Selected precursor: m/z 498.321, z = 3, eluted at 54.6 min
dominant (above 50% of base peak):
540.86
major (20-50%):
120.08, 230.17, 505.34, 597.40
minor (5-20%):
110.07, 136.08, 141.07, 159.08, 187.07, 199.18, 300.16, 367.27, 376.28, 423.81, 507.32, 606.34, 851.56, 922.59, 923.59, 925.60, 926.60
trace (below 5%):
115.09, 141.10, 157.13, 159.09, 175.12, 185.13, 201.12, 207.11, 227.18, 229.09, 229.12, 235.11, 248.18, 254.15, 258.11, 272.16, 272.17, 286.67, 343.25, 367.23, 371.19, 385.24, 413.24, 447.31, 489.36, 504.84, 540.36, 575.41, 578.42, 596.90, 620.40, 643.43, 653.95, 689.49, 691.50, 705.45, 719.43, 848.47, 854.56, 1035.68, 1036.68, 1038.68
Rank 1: ADLIAYLK(+229.16)K(+229.16)
Assignment confidence: 99%
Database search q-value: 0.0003 | Source protein: Cytochrome c, somatic (Cycs, P62897) | Protein positions: 93-101 | Protein's organism: Mus musculus | Precursor neutral mass: 1491.941 Da | Stretches of unproven order: A1-D2
What each peak is: 376.28 is y1 | 367.27 is y2++ | 423.81 is y3++ | 505.34 is y4++ | 540.86 is y5++ | 597.40 is y6++ | 653.95 is y7++ | 187.07 is b2 | 300.16 is b3 | 413.24 is b4 | 159.08 is a2 | 272.16 is a3 | 385.24 is a4 | 157.13 is int IA-CO | 185.13 is int IA | 199.18 is int LI-CO | 201.12 is int DL-CO | 207.11 is int AY-CO | 227.18 is int LI | 229.12 is int DL | 235.11 is int AY | 705.45 is int AYLK(+229.16) | 136.08 is imm Y | 230.17 is cleaved tag

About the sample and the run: Sample origin: Mus musculus. Tissue lysis in RIPA, acetone precipitation, trypsin digestion, TMT11plex labelling, ZIC-HILIC glycopeptide enrichment; Vanquish Neo nanoLC, Orbitrap Exploris 240, DDA stepped HCD. Recorded for this sample: strain: C57BL/6N; sex: male and female mixed in TMT set. The protein sample was treated with trypsin for digestion. Measured on Orbitrap Exploris 240 (HCD).